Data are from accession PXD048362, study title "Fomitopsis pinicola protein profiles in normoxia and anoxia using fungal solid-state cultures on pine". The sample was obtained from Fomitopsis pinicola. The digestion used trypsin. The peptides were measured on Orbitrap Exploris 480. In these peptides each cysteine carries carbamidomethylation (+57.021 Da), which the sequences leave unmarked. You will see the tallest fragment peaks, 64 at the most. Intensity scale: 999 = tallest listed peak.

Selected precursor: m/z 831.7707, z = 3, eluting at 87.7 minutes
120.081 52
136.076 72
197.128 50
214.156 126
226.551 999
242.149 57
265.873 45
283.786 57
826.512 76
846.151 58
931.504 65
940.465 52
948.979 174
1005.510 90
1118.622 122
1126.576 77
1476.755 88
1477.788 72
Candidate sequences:
1) QLLELPADHPQSLGTLIEFESR, 60%
2) something unlisted, 40%
Precursor neutral mass: 2492.290 Da
Peak labels:
  948.979 y17^2
  214.156 a2
  1005.510 y18^2
  1476.755 y13
  1126.576 y20^2
  242.149 b2
  940.465 y17-17^2
  120.081 F immonium